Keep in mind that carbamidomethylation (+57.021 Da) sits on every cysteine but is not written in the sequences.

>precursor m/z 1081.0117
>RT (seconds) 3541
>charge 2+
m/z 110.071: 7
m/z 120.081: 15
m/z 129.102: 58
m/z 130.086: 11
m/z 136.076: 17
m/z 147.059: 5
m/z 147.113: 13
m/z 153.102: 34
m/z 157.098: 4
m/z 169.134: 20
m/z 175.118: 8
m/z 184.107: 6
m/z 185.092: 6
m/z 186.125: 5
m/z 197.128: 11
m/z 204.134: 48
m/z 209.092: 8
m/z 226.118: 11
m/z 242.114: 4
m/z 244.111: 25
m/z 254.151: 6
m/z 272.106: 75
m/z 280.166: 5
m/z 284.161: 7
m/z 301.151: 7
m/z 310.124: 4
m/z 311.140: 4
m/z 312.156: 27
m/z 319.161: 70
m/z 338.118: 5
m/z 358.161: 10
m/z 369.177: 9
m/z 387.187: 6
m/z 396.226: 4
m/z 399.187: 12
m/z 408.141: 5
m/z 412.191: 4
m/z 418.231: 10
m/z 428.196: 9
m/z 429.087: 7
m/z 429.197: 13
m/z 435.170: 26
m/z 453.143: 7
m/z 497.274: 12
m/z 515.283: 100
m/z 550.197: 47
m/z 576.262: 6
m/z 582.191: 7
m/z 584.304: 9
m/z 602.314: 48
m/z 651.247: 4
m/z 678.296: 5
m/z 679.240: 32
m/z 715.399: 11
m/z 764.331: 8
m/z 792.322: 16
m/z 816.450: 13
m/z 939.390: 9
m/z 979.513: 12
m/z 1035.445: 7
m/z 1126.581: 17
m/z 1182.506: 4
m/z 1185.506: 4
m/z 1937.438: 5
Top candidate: [Carbamyl]-DKPMYDEIFYTLSPVDGK, probability 0.99
PTMs: carbamylation on the N-terminus
Calculated mass: 2160.0085 Da
Precursor error: +0.1 ppm
Matched intensity: 59%
Bond coverage: 11 of 17
Organism: Homo sapiens
Observed mass: 2160.009 Da
Residues whose order the peaks leave open: D1-Y5, D6-I8
Labelled peaks:
| m/z | ion |
|---|---|
| 147.113 | y1 |
| 204.134 | y2 |
| 319.161 | y3 |
| 418.231 | y4 |
| 515.283 | y5 |
| 602.314 | y6 |
| 715.399 | y7 |
| 816.450 | y8 |
| 979.513 | y9 |
| 1126.581 | y10 |
| 678.296 | b5 |
| 1035.445 | b8 |
| 1182.506 | b9 |
| 129.102 | y1-H2O |
| 130.086 | y1-NH3 |
| 186.125 | y2-H2O |
| 301.151 | y3-H2O |
| 497.274 | y5-H2O |
| 584.304 | y6-H2O |
| 157.098 | int. SP-CO |
| 169.134 | int. PV-CO |
| 185.092 | int. SP |
| 197.128 | int. PV |
| 284.161 | int. SPV |
| 311.140 | int. FY |
| 312.156 | int. PVD |
| 358.161 | int. DEI |
| 369.177 | int. PVDG |
| 399.187 | int. SPVD |
| 408.141 | int. YDE |
| 120.081 | imm(F) |
| 136.076 | imm(Y) |

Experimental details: The sample analysed here came from Homo sapiens. Recorded for this sample: clinical group: histologically normal; time: adult; material: platelets; extract: SDS-PAGE gel protein fractionation; method: gel fractionation, LTQ Orbitrap Velos; fraction: 29. Proteins were proteolysed with trypsin. The spectra were recorded with HCD fragmentation.